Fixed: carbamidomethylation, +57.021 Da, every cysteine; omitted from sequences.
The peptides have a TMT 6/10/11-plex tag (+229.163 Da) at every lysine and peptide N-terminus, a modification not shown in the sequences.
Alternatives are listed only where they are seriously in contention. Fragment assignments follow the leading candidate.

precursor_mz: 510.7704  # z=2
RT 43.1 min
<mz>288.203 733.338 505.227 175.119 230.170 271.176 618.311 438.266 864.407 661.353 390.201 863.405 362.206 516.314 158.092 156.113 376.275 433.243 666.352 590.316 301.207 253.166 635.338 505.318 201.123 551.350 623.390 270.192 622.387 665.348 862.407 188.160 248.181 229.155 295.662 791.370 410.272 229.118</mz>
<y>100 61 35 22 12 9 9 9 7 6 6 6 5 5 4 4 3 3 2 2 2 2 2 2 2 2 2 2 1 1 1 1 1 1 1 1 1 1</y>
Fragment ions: 175.119: y1 +R | 288.203: y2 +I | 618.311: b4 | 733.338: b5 +D | 158.092: y1-NH3 | 270.192: y2-H2O | 271.176: y2-NH3 | 590.316: a4 | 201.123: int DI-CO | 229.118: int DI | 230.170: cleaved tag
Proposed peptide: DAMADIR, likely, 75%; else something else, long shot, 25%
Neutral mass: 1019.526 Da

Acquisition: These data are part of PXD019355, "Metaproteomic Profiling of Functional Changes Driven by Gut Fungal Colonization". The material is from Mus musculus. Experimental condition: material: jejunal tissue. Digestion of the proteins employed trypsin. MS instrument: Orbitrap Fusion Lumos | fragmentation: HCD.